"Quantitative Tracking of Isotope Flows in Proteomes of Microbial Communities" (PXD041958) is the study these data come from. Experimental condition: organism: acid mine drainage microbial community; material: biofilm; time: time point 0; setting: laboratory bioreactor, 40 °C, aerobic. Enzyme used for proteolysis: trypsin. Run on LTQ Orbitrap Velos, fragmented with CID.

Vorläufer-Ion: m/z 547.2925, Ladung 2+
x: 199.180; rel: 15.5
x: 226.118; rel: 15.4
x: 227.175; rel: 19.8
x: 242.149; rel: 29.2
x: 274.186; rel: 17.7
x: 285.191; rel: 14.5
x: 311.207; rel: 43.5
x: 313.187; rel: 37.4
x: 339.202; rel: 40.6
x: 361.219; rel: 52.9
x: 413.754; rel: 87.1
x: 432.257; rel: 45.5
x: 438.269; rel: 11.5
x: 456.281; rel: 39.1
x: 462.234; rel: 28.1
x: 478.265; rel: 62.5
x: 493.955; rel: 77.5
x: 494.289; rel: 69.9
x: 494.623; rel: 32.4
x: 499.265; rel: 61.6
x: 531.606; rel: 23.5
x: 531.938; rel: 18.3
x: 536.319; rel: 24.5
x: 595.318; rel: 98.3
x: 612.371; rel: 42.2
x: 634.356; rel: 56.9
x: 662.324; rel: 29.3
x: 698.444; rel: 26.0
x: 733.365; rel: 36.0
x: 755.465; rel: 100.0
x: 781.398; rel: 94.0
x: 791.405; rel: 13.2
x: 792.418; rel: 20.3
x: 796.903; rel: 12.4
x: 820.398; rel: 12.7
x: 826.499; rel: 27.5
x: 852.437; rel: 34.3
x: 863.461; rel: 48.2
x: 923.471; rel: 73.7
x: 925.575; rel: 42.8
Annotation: 595.318 y5+; 781.398 y6+; 923.471 y8+; 499.265 b5+; 361.219 y3+; 432.257 y4+; 313.187 b4+; 733.365 b7+; 852.437 y7+; 662.324 b6+; 242.149 b3+; 274.186 y2+; 285.191 a4+; 820.398 b8+
Assignment: AVAAWYASVR
Conf.: 0.99
Modified residues: none
Molecular formula: C51H76N14O13
Calculated monoisotopic mass: 1092.5716 Da
Explained intensity: 39%
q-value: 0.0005
Precursor neutral mass: 1092.570 Da
Residues whose order the peaks leave open: A1-V2, V9-R10